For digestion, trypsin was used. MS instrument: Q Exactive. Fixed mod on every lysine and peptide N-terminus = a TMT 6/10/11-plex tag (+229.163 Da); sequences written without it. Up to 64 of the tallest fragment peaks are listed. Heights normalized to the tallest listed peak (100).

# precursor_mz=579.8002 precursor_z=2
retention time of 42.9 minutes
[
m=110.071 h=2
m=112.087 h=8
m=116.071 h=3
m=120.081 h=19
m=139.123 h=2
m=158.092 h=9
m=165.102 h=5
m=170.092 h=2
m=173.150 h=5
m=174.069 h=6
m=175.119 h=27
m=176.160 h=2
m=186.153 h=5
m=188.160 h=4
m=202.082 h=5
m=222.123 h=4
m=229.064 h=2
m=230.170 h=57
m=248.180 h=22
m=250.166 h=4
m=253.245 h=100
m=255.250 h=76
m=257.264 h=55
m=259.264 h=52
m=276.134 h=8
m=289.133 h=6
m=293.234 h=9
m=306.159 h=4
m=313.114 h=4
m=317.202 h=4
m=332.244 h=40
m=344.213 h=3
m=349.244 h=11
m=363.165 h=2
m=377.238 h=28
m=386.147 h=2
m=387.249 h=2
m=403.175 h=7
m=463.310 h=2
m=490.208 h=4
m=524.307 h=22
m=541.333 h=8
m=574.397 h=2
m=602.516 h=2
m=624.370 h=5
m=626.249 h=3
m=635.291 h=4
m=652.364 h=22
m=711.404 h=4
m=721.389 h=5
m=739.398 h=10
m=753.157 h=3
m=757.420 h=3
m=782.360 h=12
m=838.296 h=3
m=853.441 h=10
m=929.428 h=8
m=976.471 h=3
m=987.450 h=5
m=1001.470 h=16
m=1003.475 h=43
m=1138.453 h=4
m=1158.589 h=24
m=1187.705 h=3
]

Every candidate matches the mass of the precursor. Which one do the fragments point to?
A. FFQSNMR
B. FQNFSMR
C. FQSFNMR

A
b and y ions matched: 9 for A, 5 for B and 6 for C.

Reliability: 0.99
Ions assigned: {"112.087": "imm R-NH3", "120.081": "imm F", "158.092": "y1-NH3+", "175.119": "y1+", "230.170": "cleaved tag", "289.133": "y2-NH3+", "306.159": "y2+", "349.244": "a1+", "363.165": "int. FQS", "377.238": "b1+", "403.175": "y3-NH3+", "490.208": "y4-NH3+", "524.307": "b2+", "624.370": "a3+", "635.291": "y5+", "652.364": "b3+", "711.404": "a4+", "721.389": "b4-H2O+", "739.398": "b4+", "782.360": "y6+", "853.441": "b5+", "1158.589": "precursor+"}